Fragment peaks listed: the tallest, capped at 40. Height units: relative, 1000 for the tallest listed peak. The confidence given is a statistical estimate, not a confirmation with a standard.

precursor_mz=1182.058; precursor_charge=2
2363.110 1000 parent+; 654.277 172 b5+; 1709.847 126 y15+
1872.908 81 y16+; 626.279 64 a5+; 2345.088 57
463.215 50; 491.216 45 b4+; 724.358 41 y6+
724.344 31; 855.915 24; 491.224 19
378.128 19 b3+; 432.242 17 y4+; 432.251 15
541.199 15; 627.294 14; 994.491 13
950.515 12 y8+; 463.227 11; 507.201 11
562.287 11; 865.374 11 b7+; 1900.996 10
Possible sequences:
1. FDDIYPNSANEFIIYEIDGK (prob. 90%)
Mods: none
Chemical formula: C109H155N23O36
Monoisotopic mass: 2362.1005 Da
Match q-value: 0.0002
Stretches of unproven order: F1-D3, P6-N7, S8-F12, Y15-E16, I17-K20

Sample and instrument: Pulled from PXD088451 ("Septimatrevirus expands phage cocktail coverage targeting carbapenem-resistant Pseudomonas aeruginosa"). The sample was digested using trypsin. The spectra were recorded on timsTOF HT.